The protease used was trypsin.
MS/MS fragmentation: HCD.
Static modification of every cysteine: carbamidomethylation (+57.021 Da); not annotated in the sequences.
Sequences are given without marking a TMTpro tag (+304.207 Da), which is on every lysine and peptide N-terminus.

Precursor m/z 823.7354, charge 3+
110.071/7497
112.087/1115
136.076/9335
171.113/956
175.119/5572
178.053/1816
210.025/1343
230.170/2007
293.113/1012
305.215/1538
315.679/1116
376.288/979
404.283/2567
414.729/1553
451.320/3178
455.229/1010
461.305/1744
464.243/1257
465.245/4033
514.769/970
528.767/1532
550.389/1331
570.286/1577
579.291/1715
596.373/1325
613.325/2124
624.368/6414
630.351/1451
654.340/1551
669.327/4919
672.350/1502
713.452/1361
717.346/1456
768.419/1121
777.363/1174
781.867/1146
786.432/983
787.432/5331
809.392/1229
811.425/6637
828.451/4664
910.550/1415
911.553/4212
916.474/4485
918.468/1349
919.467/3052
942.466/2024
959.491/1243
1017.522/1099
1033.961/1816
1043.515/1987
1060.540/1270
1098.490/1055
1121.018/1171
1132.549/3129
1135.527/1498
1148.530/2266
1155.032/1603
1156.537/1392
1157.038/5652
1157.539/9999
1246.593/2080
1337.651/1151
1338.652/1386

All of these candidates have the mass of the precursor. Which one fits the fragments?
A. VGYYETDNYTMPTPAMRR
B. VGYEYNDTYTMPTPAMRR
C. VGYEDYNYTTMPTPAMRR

Select A (VGYYETDNYTMPTPAMRR). Matched b and y fragment ions: 18 for A, 13 for B and 10 for C.

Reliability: 99%
Peak labels: {"112.09": "imm(R-NH3)", "136.08": "imm(Y)", "175.12": "y1", "293.11": "int. YE", "305.22": "whole tag", "315.68": "y5++", "376.29": "a1", "404.28": "b1", "414.73": "y7++", "461.31": "b2", "596.37": "a3", "613.33": "y5-NH3", "624.37": "b3", "630.35": "y5", "654.34": "int. PTPAMR", "669.33": "y11++", "777.36": "y13++", "787.43": "b4", "811.43": "y7-NH3", "828.45": "y7", "916.47": "b5", "942.47": "y8-NH3", "959.49": "y8", "1017.52": "b6", "1043.52": "y9-NH3", "1060.54": "y9", "1132.55": "b7", "1246.59": "b8", "1337.65": "y11", "1338.65": "y11 13C"}